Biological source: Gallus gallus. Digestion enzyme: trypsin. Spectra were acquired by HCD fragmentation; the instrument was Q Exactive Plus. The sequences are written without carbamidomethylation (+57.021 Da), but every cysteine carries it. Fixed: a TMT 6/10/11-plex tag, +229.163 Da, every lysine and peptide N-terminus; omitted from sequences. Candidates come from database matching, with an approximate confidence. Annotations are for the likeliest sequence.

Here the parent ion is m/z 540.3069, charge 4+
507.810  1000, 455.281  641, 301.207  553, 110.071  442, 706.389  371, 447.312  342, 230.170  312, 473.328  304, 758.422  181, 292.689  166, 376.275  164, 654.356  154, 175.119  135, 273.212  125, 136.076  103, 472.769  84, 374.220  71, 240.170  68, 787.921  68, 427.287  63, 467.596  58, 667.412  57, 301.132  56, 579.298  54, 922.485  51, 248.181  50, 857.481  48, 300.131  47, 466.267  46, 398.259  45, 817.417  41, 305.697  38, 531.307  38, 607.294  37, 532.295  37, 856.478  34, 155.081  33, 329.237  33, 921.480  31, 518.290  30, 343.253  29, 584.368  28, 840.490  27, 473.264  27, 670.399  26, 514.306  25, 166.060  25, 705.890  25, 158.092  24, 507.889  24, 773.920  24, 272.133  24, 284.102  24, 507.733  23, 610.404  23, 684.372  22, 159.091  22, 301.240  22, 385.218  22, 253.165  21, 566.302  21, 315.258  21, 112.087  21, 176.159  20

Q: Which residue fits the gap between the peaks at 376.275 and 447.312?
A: The gap is 71.037, which matches alanine (A), residue mass 71.037.

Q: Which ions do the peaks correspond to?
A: 376.275 = y1, 447.312 = y2, 584.368 = y3, 292.689 = y3^2+, 374.220 = y4^2+, 566.302 = y8^2+, 467.596 = y10^3+, 329.237 = b1, 758.422 = b5, 514.306 = b7^2+, 706.389 = b11^2+, 787.921 = b12^2+, 301.240 = a1, 385.218 = int(DLR), 110.071 = immonium H, 112.087 = immonium R-NH3, 136.076 = immonium Y, 230.170 = cleaved tag

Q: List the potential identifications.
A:
* VTVNDLRPATDYHAK (confidence 0.99)